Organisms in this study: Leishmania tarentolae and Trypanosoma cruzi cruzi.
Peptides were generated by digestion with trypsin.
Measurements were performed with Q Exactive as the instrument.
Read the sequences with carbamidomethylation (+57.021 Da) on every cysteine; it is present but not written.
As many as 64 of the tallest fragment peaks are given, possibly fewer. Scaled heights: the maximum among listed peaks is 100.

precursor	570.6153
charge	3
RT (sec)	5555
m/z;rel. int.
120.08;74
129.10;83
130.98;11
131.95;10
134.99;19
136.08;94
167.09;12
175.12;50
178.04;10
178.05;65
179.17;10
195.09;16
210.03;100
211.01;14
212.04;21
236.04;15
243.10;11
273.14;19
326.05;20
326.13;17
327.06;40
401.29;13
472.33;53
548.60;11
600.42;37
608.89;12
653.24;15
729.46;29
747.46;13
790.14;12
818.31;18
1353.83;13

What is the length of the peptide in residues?
Peptide length = 14 residues.

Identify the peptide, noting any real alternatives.
  MGHSEEFYEKALLR	99%

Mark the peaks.
175.12 [y1], 401.29 [y3], 472.33 [y4], 600.42 [y5], 729.46 [y6], 326.13 [b3], 818.31 [b7], 653.24 [b6-18], 167.09 [internal-GH-28], 195.09 [internal-GH], 120.08 [F immonium], 136.08 [Y immonium]

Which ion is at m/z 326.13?
The peak at m/z 326.13 is the ion b3, which here means the first 3 residues (MGH), charge 1+.

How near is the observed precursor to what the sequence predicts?
With a calculated m/z of 570.6154, the error comes to -0.1 ppm.

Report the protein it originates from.
Ribosomal protein l7/l12-like protein (LtaPh_1401400, A0A640KCL6, Leishmania tarentolae), residues 58 to 71.

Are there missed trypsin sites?
n = 1; after K10.